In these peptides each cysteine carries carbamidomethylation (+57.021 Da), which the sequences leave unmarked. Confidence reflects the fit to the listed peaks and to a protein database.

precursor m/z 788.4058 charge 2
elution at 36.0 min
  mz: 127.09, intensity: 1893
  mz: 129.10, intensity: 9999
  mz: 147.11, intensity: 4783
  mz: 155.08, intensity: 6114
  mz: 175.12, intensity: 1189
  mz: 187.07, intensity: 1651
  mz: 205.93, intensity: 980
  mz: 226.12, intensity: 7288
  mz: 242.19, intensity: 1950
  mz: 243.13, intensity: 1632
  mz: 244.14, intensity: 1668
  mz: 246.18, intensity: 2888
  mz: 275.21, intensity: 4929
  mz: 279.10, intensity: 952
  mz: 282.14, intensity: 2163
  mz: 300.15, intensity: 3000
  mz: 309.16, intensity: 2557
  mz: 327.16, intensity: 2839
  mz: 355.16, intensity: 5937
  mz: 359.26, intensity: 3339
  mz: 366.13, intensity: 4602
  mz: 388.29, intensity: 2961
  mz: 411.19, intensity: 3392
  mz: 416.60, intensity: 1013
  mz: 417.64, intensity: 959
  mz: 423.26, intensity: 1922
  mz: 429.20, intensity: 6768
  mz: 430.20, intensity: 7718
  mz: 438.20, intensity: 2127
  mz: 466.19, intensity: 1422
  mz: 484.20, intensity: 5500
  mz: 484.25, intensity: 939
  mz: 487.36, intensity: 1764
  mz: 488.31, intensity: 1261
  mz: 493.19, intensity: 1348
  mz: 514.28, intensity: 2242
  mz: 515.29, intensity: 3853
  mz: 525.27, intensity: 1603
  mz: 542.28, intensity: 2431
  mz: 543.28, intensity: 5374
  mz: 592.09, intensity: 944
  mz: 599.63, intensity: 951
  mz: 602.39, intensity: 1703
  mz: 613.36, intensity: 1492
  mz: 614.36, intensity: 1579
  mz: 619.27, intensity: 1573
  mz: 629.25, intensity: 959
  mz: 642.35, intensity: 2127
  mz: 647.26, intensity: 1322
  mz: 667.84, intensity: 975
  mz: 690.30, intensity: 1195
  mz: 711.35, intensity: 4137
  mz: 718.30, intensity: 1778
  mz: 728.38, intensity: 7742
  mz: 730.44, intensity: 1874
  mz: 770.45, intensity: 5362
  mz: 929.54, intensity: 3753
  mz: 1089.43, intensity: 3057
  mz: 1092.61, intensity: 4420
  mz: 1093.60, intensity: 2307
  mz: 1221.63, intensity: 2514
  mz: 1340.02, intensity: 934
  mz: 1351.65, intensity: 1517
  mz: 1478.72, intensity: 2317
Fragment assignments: a2 (127.09), y1-H2O (129.10), y1 (147.11), b2 (155.08), b3 (226.12), y2 (275.21), a4 (327.16), b4 (355.16), y3 (388.29), b5-H2O (466.19), b5 (484.20), y4 (487.36), AEEY internal (493.19), y5 (602.39), a6 (619.27), b6-H2O (629.25), b6 (647.26), a7 (690.30), y12²⁺ (711.35), b7 (718.30), y6 (730.44), y8 (929.54), b10 (1089.43), y9 (1092.61), y10 (1221.63), y13 (1478.72)
Peptide matches:
  PGAEEYAQQDVLKK (99%)
PTMs: none; Theoretical neutral mass: 1574.7940 Da; Matched intensity: 48%; From protein: 2',3'-cyclic-nucleotide 3'-phosphodiesterase (CNP, P09543); Location: 263-276; Precursor neutral mass: 1574.797 Da; Order not fixed by the main ion series: none

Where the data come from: The material is from Homo sapiens. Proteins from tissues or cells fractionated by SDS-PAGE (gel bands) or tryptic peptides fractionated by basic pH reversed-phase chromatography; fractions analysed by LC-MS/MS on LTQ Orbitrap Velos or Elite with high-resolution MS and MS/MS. Sample details: clinical group: histologically normal; time: adult; material: spinal cord; extract: basic reversed-phase peptide fractionation; method: basic reversed-phase fractionation, LTQ Orbitrap Elite; fraction: 20. Fragmentation mode: HCD.